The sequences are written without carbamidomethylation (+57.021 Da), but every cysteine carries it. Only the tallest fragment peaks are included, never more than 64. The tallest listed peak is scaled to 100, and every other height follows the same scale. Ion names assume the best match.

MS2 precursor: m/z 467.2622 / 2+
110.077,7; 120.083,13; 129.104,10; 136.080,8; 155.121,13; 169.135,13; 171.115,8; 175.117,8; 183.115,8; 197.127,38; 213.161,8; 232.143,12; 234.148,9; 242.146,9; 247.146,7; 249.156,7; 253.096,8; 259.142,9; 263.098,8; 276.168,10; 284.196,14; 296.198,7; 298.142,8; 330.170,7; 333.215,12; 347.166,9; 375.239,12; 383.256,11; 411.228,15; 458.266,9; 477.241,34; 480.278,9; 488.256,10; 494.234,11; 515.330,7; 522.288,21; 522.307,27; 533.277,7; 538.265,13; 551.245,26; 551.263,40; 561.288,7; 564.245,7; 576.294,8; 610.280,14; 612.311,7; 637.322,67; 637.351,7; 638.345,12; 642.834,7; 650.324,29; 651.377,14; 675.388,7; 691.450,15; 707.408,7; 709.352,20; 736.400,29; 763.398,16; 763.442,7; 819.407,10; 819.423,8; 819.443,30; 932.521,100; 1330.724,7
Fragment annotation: 120.083 (immonium F), 171.115 (b2), 175.117 (y1), 232.143 (y2), 284.196 (b3), 347.166 (y3), 494.234 (y4), 551.263 (y5), 650.324 (y6), 763.398 (y7)
Peptide candidates:
1) GIIVGFDGR, firm, 99%
Modified residues: none
Error: +2.0 ppm
Intensity explained: 17%
Cleavages seen: 7 of 8
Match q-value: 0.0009
Protein: Glucose 16-bisphosphate synthase (TcWFU_004246, A0ABR4QGW4)
Protein positions: 575-583
Observed mass: 932.510 Da

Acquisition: The sample derives from Taenia hydatigena. The study compares the proteomes of two parts of the larval cyst (Cysticercus tenuicollis) of the canine tapeworm Taenia hydatigena: the scolex (CS) and the cyst without the scolex (CWS). The cysts were collected from the mesentery of slaughtered sheep and profiled by label-free LC-MS/MS, with selected proteins validated by Western blotting. Proteins were cut into peptides with trypsin. Spectra were acquired on TripleTOF 5600.